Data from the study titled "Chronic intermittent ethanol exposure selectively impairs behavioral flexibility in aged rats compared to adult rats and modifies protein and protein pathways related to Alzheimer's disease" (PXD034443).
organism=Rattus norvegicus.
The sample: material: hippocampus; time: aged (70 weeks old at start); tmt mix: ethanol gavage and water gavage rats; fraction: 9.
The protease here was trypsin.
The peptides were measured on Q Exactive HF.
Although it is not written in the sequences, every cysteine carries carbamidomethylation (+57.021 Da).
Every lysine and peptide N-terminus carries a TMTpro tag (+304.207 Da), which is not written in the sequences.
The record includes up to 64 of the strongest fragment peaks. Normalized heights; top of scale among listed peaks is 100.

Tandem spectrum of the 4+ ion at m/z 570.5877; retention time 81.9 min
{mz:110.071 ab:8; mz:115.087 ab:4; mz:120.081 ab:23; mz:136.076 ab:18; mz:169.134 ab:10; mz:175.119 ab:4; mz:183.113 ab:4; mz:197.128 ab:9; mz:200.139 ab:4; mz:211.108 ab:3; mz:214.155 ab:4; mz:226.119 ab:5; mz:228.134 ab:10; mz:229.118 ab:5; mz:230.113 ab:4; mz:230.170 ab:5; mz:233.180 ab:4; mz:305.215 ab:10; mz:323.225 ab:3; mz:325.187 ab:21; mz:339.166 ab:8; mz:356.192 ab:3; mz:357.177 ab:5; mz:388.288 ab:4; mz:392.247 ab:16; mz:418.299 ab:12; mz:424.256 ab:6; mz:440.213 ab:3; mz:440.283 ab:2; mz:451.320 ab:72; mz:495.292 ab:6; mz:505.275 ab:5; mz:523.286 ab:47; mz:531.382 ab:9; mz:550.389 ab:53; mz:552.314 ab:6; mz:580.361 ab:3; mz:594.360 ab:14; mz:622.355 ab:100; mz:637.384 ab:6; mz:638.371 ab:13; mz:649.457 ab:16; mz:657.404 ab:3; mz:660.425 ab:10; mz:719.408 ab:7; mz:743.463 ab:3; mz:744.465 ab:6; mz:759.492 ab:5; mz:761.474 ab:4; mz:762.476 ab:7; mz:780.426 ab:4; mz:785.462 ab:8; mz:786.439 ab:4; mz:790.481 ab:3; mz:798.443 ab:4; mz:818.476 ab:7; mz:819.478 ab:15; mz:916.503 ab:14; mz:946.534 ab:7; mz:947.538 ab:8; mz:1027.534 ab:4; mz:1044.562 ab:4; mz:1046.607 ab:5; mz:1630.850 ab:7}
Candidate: SMVPVQVQLDTQVVK - 0.99
Molecular formula: C89[13C]14H177N21[15N]4O29S
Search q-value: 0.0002
Organism: Rattus norvegicus
Residues the ladder does not order: V7-Q12
Peak identities: 169.13 internal-VP-CO, 197.13 internal-VP, 200.14 internal-VQ-CO, 228.13 internal-VQ, 229.12 internal-LD, 230.11 internal-TQ, 305.22 tag ion, 325.19 internal-PVQ, 356.19 internal-QVQ, 357.18 internal-QLD, 392.25 b1, 424.26 internal-VPVQ, 451.32 y1, 495.29 a2, 505.28 b2-H2O, 523.29 b2, 550.39 y2, 552.31 internal-PVQVQ, 594.36 a3, 622.36 b3, 649.46 y3, 719.41 b4, 790.48 a5, 818.48 b5, 946.53 b6, 947.54 b6 13C